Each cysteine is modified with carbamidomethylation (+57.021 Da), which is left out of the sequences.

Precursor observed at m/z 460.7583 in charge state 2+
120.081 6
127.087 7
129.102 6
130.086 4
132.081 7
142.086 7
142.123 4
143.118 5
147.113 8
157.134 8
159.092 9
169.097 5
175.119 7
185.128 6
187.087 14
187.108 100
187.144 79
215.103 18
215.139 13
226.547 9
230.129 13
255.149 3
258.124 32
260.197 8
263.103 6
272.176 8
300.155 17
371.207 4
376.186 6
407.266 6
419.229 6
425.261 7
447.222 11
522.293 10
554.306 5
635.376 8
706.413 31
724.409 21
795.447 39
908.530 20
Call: DVAIDFLK
Confidence in the match: very strong
Molecular formula: C43H69N9O13; Theoretical neutral mass: 919.5015 Da; Matched intensity: 41%; Bond coverage: 6 of 7; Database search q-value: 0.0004; Source protein: ABC-type sugar transport system, periplasmic component (Ferpe_1216, H9UCR1); Neutral mass: 919.502 Da; Order not fixed by the main ion series: D1-V2
Interpreted peaks: 120.081 (imm F) | 129.102 (y1-H2O) | 130.086 (y1-NH3) | 147.113 (y1) | 187.108 (a2) | 215.103 (b2) | 260.197 (y2) | 300.155 (int AID) | 376.186 (int IDF) | 407.266 (y3) | 447.222 (int AIDF) | 522.293 (y4) | 635.376 (y5) | 706.413 (y6)
Likely co-fragmented peptide: TIAWIAGLEHIR, 3+, precursor 460.60. Ions: 175.119 (y1) | 215.139 (b2) | 425.261 (y3) | 554.306 (y4) | 724.409 (y6) | 795.447 (y7) | 908.530 (y8)

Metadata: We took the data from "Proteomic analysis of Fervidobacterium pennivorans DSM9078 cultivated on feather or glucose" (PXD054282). Sample from Fervidobacterium pennivorans DSM 9078. Sample conditions: strain: DSM 9078; genome: CP003260. Peptides were generated by digestion with trypsin. MS instrument: Orbitrap Exploris 480.